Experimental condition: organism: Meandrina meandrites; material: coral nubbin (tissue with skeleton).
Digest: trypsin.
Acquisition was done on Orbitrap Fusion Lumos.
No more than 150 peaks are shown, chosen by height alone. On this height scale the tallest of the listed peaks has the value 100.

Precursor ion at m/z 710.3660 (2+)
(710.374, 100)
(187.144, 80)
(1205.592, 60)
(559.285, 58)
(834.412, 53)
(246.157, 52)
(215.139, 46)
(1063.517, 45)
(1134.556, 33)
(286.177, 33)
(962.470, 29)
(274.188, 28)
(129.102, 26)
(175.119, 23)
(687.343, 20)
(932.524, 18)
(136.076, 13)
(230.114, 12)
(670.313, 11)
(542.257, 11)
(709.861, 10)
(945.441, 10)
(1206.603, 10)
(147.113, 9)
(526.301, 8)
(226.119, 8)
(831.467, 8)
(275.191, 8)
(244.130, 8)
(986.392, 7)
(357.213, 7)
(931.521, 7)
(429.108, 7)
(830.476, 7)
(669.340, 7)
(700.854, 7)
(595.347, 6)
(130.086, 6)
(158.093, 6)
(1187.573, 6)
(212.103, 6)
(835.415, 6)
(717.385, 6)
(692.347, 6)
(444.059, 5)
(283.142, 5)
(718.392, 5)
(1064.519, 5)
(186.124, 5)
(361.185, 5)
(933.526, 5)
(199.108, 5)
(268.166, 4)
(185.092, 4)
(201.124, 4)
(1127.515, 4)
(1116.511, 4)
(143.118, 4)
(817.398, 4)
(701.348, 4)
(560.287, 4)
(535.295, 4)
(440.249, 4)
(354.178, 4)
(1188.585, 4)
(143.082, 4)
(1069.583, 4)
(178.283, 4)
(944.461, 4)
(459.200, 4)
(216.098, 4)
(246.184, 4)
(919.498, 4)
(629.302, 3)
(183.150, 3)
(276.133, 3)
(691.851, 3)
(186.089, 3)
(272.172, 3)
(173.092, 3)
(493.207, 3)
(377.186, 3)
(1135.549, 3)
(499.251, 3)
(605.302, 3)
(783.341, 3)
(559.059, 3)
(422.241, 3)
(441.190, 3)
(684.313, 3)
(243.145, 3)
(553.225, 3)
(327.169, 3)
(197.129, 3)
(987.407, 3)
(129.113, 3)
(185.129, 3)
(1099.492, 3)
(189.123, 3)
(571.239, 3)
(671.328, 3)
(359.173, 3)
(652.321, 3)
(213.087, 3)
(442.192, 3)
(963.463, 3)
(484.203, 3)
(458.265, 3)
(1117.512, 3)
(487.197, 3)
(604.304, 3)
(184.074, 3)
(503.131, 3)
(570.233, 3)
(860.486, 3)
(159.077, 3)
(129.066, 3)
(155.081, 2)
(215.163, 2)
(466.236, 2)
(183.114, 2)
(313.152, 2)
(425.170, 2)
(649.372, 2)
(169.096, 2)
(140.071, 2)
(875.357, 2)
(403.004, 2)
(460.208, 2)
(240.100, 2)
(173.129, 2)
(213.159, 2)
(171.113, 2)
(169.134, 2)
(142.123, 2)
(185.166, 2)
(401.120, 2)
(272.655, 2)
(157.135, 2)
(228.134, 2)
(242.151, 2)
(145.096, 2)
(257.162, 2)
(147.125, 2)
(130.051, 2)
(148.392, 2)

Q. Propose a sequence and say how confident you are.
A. TIAATQFQPTDAR - 0.99

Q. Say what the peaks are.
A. a2 (187.144); y11 (1205.592); y5 (559.285); y7 (834.412); y2 (246.157); b2 (215.139); y9 (1063.517); y10 (1134.556); b3 (286.177); y8 (962.470); y1 (175.119); y6 (687.343); int(TQ) (230.114); y6-NH3 (670.313); y5-NH3 (542.257); y8-NH3 (945.441); y11 iso1 (1206.603); int(QP) (226.119); int(AAT) (244.130); b4 (357.213); y6-H2O (669.340); y1-NH3 (158.093); y11-H2O (1187.573); int(TQ-H2O) (212.103); y7 iso1 (835.415); y9 iso1 (1064.519); y3 (361.185); int(PT) (199.108); b3-H2O (268.166); y5 iso1 (560.287); b5-H2O (440.249); y11-H2O iso1 (1188.585); int(AA) (143.082); y8-H2O (944.461); int(QF) (276.133); int(AT) (173.092); int(QPT) (327.169); b2-H2O (197.129); immonium R (129.113); int(IA) (185.129); int(QPTD) (442.192); b5 (458.265); int(AT-H2O) (155.081); int(PT-CO) (171.113); int(IA-CO) (157.135); int(AT-CO) (145.096)

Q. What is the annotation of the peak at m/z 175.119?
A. Identity of m/z 175.119: y1 - the last residue (R), charge 1+.